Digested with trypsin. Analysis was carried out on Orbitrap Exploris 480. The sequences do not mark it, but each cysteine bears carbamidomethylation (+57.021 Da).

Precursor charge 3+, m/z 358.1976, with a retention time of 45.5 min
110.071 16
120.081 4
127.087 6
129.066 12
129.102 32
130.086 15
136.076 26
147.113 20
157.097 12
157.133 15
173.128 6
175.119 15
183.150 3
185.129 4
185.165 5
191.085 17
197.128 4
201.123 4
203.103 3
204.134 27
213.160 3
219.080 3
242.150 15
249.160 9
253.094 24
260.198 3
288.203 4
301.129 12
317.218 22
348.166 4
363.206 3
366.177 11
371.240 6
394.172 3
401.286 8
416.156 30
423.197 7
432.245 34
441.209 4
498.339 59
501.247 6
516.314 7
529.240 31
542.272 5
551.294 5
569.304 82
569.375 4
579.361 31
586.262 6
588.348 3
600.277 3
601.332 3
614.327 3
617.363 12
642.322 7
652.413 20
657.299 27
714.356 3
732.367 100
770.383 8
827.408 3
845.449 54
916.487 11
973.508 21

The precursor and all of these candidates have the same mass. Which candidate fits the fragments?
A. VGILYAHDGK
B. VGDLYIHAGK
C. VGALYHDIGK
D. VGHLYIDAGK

VGALYHDIGK, labeled C. How many b and y ions does each candidate match? 6 for A, 5 for B, 10 for C and 5 for D.

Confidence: confident, 99%
Assigned peaks: 147.11 y1; 204.13 y2; 317.22 y3; 432.25 y4; 569.30 y5; 732.37 y6; 845.45 y7; 916.49 y8; 973.51 y9; 157.10 b2; 130.09 y1-NH3; 551.29 y5-H2O; 714.36 y6-H2O; 129.10 a2; 129.07 internal GA; 157.13 internal AL-CO; 185.13 internal AL; 242.15 internal GAL; 253.09 internal HD; 301.13 internal YH; 366.18 internal HDI; 416.16 internal YHD; 423.20 internal HDIG; 529.24 internal LYHD; 110.07 imm. H; 136.08 imm. Y